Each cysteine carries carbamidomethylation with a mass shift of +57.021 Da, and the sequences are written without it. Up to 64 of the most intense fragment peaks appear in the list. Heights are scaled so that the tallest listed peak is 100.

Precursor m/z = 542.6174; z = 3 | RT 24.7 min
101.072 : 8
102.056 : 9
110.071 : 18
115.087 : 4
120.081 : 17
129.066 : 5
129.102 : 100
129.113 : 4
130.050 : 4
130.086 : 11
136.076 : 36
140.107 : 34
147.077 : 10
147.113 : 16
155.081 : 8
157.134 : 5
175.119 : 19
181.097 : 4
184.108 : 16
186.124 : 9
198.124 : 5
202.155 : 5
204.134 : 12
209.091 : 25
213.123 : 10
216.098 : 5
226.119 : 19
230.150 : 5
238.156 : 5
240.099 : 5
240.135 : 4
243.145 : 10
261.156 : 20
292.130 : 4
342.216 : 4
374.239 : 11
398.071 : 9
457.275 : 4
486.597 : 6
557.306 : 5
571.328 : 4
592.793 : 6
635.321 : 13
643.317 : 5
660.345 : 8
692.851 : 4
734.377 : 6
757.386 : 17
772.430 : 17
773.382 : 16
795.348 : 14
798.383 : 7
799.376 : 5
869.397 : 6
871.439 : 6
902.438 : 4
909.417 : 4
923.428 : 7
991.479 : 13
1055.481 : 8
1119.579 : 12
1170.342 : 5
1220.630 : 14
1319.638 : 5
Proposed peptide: NKVTKEQYNM[Oxidation]LGGK
Assignment confidence: 99%
Modified residues: oxidation on M10 | Formula: C69H116N20O23S | Calculated mass: 1624.8243 Da | Precursor error: +3.7 ppm | Matched intensity: 48% | Bonds covered: 9 of 13 | From protein: Desmoglein-1 (DSG1, Q02413) | Location: 446-459 | Precursor neutral mass: 1624.830 Da
Fragment assignments: 101.072 imm Q; 102.056 imm E; 129.102 y1-H2O; 130.086 y1-NH3; 136.076 imm Y; 147.113 y1; 186.124 y2-H2O; 204.134 y2; 226.119 b2-NH3; 243.145 b2; 261.156 y3; 342.216 b3; 374.239 y4; 457.275 y5-CH4SO; 635.321 y6; 798.383 y7; 909.417 y8-NH3; 991.479 y9-CH4SO; 1055.481 y9; 1119.579 y10-CH4SO; 1220.630 y11-CH4SO

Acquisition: Protease used: trypsin. Mass spectrometer used: Q Exactive HF.